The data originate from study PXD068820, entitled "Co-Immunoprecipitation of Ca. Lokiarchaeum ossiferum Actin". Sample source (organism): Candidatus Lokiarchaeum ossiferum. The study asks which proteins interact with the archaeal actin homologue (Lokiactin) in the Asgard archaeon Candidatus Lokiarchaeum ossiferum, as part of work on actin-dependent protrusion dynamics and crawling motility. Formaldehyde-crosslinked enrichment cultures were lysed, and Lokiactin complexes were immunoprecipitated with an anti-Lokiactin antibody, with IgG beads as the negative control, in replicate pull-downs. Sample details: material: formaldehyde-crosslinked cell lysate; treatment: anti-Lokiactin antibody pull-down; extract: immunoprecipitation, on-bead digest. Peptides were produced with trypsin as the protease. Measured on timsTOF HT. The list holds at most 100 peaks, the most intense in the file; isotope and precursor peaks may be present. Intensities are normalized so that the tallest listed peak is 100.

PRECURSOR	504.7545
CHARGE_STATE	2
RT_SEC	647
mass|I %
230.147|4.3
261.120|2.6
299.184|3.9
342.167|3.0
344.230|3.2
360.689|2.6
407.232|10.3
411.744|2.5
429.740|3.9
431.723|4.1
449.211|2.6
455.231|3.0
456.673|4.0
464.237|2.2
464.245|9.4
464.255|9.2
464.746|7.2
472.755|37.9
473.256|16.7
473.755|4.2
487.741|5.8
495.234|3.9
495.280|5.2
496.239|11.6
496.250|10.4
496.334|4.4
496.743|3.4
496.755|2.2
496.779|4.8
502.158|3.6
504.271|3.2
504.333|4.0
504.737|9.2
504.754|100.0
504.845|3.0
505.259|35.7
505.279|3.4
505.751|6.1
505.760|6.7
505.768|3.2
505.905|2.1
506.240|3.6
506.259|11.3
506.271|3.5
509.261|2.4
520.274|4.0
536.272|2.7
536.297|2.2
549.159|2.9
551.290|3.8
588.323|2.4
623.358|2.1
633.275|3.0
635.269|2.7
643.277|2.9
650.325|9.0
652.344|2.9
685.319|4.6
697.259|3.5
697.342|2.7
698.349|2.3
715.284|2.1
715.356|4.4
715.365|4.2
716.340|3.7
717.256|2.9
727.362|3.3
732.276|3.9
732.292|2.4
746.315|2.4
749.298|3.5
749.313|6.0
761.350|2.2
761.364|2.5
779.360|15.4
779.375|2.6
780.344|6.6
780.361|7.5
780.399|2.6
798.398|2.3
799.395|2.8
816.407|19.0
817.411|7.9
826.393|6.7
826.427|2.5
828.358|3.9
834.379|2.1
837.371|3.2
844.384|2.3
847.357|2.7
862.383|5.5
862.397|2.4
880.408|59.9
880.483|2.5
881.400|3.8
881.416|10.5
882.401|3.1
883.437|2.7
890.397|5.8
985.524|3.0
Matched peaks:
- 407.23: y3
- 536.27: y4
- 779.36: y6
- 880.41: y7
- 230.15: b2
- 749.31: b6
- 862.40: b7
- 715.37: y6-64
- 761.35: y6-18
- 816.41: y7-64
- 342.17: b3-17
- 685.32: b6-64
- 732.29: b6-17
- 798.40: b7-64
- 844.38: b7-18
- 472.76: parent-64^2
- 496.24: parent-17^2
- 504.75: parent^2
- 473.26: parent-64^2+i
- 473.76: parent-64^2+2i
- 496.74: parent-17^2+i
- 505.26: parent^2+i
- 505.76: parent^2+2i
- 780.36: y6+i
- 817.41: y7-64+i
- 881.42: y7+i
Sequences that fit: {"KTENEM(+15.99)LK": "99%"}
Chemical formula: C41H73N11O16S
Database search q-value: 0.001
Protein's organism: Candidatus Lokiarchaeum